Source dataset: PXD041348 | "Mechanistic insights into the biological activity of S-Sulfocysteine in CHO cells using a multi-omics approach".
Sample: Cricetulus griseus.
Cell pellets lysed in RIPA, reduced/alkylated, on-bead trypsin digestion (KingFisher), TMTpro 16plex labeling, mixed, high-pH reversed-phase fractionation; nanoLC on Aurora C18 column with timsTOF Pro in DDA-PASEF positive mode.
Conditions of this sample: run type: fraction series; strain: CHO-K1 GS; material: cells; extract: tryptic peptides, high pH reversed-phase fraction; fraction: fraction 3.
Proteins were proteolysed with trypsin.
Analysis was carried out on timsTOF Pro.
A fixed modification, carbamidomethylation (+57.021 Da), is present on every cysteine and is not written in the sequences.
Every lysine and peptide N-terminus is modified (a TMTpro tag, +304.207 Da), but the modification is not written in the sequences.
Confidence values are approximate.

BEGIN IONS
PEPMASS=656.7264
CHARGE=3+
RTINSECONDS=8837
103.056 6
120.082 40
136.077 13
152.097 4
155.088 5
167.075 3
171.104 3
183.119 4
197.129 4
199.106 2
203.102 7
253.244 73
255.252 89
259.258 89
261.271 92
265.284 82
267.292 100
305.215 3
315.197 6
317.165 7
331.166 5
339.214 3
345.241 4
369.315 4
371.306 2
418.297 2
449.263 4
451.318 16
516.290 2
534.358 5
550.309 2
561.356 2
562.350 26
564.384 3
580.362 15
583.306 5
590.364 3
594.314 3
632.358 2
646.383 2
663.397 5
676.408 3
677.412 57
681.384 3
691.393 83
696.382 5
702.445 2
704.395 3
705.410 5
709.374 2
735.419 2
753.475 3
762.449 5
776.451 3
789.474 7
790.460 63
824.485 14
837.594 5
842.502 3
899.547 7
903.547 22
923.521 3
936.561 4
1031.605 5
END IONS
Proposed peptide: SGIEVIQLFPEK (0.99)
Mods: only the fixed ones
Theoretical neutral mass: 1967.1589 Da
Explained intensity: 34%
Backbone bonds with an ion: 10 of 11
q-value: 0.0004
Peptide ends: one end was not made by the enzyme
Stretches of unproven order: S1-G2
Peak identities: b4 691.393; b5 790.460; y3 677.412; imm(F) 120.082; b3 562.350; b6 903.547; y1 451.318; y2 580.362; y4 824.485; b7 1031.605; a4 663.397; a3 534.358; b2 449.263; y3(2+) 339.214; whole tag 305.215